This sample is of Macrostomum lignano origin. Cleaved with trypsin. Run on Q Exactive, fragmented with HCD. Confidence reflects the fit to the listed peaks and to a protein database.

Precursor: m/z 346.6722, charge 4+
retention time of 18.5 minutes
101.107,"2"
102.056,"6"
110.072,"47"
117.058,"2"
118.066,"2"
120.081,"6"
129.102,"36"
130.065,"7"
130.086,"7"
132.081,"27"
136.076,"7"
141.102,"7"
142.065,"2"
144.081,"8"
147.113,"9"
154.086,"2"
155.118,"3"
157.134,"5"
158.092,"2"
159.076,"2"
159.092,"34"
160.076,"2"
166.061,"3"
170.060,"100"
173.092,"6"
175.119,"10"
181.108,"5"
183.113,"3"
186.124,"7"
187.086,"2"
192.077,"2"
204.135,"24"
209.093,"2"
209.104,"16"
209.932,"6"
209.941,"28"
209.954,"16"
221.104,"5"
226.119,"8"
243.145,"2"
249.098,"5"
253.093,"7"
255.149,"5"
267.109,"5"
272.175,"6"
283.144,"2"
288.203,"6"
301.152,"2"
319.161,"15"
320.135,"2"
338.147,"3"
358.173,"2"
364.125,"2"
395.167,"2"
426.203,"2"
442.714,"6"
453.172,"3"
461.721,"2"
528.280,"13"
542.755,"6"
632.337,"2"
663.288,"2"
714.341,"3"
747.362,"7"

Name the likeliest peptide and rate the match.
WIAEHDANKDGK
Est. probability: 0.99

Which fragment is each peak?
147.113 (y1), 204.135 (y2), 319.161 (y3), 632.337 (y6), 747.362 (y7), 442.714 (y8++), 542.755 (y10++), 129.102 (y1-H2O), 130.086 (y1-NH3), 186.124 (y2-H2O), 301.152 (y3-H2O), 272.175 (a2), 320.135 (int. AEH-H2O), 338.147 (int. AEH), 358.173 (int. NKD), 453.172 (int. AEHD), 101.107 (imm. K), 102.056 (imm. E), 110.072 (imm. H), 159.092 (imm. W)

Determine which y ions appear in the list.
y1, y2, y3, y6, y7, y8 and y10.

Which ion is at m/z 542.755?
That's y10++ at m/z 542.755, in other words the last 10 residues (AEHDANKDGK), charge 2+.